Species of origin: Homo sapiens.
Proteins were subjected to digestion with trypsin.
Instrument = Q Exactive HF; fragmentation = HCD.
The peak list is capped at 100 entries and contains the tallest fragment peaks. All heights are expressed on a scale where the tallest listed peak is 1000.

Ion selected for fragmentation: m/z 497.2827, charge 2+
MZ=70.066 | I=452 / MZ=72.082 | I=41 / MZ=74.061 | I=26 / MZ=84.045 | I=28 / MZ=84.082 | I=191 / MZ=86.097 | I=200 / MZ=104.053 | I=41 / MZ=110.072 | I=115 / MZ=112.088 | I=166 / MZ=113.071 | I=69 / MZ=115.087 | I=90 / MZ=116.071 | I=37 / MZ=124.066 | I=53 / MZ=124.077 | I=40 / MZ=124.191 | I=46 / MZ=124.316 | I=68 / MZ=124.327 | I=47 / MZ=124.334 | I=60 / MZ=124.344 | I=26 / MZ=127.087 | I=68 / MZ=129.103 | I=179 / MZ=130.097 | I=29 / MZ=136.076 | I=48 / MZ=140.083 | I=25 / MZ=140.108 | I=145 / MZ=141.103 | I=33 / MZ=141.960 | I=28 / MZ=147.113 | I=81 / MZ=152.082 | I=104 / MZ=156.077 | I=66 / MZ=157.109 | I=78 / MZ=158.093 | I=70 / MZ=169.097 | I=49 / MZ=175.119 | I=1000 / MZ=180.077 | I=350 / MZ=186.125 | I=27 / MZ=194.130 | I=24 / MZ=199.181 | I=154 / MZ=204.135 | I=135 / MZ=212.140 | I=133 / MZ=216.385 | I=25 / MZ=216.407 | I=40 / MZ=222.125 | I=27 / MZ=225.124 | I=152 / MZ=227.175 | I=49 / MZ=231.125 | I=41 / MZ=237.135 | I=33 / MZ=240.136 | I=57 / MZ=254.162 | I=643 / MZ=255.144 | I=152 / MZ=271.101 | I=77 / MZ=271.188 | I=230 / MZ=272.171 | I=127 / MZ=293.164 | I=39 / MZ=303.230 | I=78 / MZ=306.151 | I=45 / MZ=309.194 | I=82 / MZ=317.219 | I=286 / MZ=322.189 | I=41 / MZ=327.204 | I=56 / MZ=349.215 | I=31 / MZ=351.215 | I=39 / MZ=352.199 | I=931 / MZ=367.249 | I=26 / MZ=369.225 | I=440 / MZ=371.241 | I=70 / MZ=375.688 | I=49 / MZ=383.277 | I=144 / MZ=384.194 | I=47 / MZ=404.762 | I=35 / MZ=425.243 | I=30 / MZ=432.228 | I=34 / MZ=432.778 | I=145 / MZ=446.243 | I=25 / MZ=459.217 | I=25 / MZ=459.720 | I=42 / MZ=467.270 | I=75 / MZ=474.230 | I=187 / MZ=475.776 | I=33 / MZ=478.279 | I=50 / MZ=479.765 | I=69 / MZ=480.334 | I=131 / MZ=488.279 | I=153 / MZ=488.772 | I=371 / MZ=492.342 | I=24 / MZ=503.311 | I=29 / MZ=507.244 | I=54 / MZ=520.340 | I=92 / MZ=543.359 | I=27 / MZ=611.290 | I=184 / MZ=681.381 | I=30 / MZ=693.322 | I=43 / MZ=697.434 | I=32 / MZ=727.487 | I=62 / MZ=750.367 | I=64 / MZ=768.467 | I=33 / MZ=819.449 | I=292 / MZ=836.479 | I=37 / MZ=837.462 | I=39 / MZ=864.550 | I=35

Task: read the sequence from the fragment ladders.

From precursor m/z 497.2827 and charge 2+, the neutral mass comes to 992.551 Da.

y series, read from the C-terminus, starting from water plus a proton (19.018):
y1 175.119: +156.101 = R
y 474.230: +299.111 = a gap of unknown composition
y 611.290: +137.060 = H
Mass difference, last y ion to MH+: 382.27 = a gap of unknown composition

The b series goes from the N-terminus, and its starting value is a proton (1.007):
b2 227.175: +226.168 = tentatively L/I + L/I
b3 383.277: +156.102 = R
b4 520.340: +137.063 = H
b 819.449: +299.109 = a gap of unknown composition
From the final b ion to the whole peptide (MH+ minus water): 156.10 = R

Sequence with mass gaps: (226.168 Da)RH(299.109 Da)R.

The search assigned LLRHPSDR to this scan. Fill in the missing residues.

Gap 226.168 -> LL (226.168)
Gap 299.109 -> PSD (299.112)
Whole peptide: calculated 992.552 Da, measured 992.551.

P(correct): 90%
Fragment matches: 175.119: y1 | 70.066: imm. P | 488.772: precursor-17(2+) | 819.449: b7 | 86.097: imm. L/I | 474.230: y4 | 611.290: y5 | 112.088: imm. R-17 | 199.181: a2 | 488.279: precursor-18(2+) | 383.277: b3 | 110.072: imm. H | 520.340: b4 | 309.194: b5(2+) | 157.109: y1-18 | 158.093: y1-17 | 750.367: y6-17 | 375.688: y6-17(2+) | 227.175: b2 | 384.194: y6(2+) | 306.151: y5(2+) | 432.228: y7-17(2+) | 503.311: b4-17 | 492.342: a4